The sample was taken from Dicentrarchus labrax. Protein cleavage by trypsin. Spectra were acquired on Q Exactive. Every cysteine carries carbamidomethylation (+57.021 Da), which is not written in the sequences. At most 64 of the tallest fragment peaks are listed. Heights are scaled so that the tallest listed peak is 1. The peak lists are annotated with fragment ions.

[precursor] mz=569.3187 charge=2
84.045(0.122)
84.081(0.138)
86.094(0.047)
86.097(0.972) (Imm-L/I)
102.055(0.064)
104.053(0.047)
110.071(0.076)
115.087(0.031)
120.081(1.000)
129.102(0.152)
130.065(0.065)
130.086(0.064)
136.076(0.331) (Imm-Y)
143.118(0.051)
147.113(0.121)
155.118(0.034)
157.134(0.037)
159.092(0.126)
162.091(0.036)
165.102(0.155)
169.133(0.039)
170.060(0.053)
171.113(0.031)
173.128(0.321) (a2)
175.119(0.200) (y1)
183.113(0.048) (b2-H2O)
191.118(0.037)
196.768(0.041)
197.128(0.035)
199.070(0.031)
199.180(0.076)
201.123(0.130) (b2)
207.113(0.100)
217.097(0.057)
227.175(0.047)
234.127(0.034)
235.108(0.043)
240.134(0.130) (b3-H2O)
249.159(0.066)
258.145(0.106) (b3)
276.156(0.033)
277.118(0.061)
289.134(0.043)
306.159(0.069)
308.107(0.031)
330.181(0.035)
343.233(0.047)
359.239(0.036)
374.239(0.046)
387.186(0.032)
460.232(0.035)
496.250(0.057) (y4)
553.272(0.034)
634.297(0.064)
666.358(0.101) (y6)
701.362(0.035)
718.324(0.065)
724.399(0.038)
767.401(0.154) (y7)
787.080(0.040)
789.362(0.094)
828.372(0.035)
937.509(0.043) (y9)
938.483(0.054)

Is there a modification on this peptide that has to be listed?
Modifications to report: none.

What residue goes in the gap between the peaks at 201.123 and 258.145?
That is a gap of 57.022, so it matches glycine (G) (residue mass 57.021).

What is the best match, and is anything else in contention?
1) LSGLTGLTGYR (prob. 99%)

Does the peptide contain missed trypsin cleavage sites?
The peptide contains none.

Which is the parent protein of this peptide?
Fibronectin (fn1a, A0A8C4H1X0), residues 1840 to 1850.

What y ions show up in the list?
y1, y4, y6, y7 and y9.